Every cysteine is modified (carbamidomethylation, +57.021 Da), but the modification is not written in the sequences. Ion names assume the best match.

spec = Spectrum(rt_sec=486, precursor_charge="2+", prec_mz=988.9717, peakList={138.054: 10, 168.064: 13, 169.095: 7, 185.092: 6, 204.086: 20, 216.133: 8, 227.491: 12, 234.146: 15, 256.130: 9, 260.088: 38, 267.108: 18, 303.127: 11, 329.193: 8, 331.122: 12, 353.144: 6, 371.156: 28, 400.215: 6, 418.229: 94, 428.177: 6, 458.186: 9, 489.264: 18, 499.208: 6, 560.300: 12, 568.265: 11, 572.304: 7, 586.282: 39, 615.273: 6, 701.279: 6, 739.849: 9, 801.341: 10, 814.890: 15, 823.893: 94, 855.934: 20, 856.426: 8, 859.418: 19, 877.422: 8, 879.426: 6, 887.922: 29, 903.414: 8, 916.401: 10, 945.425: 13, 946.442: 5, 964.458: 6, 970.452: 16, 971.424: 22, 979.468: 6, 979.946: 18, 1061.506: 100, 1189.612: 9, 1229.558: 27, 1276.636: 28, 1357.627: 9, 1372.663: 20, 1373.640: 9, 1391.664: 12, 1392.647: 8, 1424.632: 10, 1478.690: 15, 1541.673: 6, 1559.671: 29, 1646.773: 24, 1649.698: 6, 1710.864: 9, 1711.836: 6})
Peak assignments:
572.30 y6
859.42 y9
1372.66 y14
1710.86 y17
855.93 y17^2+
267.11 b2
1276.64 b12
964.46 b9-NH3
What it could be: {"HEPLQPAAHHSAEPAEAGK": "90%"}
Share of listed intensity explained: 12%; Bond coverage: 5 of 18; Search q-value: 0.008; Protein match: Methyl-CpG-binding protein 2 (MECP2, A0AAA9TXS8)

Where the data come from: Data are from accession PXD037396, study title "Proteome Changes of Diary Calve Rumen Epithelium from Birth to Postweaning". The sample was prepared from Bos taurus. Conditions of this sample: strain: Holstein; material: rumen epithelium. Protease: trypsin. Instrument: Q Exactive HF (fragmentation by HCD).